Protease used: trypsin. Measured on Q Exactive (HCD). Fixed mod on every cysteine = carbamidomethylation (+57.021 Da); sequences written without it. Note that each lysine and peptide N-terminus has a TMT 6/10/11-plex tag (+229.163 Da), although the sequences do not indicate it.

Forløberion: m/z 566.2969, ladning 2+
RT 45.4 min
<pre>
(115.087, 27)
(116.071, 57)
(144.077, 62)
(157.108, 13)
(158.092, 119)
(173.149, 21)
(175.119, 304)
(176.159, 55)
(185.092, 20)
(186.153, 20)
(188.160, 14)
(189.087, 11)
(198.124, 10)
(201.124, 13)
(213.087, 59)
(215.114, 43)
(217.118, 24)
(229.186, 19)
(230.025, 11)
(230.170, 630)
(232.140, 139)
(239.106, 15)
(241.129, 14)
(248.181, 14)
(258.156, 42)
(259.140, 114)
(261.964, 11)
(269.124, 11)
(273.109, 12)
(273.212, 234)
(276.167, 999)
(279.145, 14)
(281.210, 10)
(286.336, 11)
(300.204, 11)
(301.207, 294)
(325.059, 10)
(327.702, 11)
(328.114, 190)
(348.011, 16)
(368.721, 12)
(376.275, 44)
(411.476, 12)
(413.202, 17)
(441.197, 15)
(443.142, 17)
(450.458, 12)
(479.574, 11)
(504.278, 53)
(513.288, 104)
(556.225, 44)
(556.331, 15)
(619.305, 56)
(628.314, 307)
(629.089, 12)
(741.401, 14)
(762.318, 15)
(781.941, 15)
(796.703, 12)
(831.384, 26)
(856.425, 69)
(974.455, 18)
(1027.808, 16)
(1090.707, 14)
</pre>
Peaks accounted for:
  175.12 y1
  276.17 y2
  504.28 y4
  619.31 y5
  831.38 y7
  301.21 b1
  513.29 b3
  628.31 b4
  741.40 b5
  856.43 b6
  157.11 y1-18
  158.09 y1-17
  258.16 y2-18
  259.14 y2-17
  273.21 a1
  185.09 internal PD-28
  213.09 internal PD
  328.11 internal PDD
  441.20 internal PDDL
  556.23 internal PDDLD
  230.17 cleaved tag
Candidate: APDDLDTR
Confidence: 99%
Formula: C44[13C]4H79N12[15N]O18 | Calculated mass: 1130.5771 Da | Precursor mass error: +1.9 ppm | Matched intensity: 80% | Backbone bonds with an ion: 6 of 7 | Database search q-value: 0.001 | Observed mass: 1130.579 Da | Residues whose order the peaks leave open: P2-D3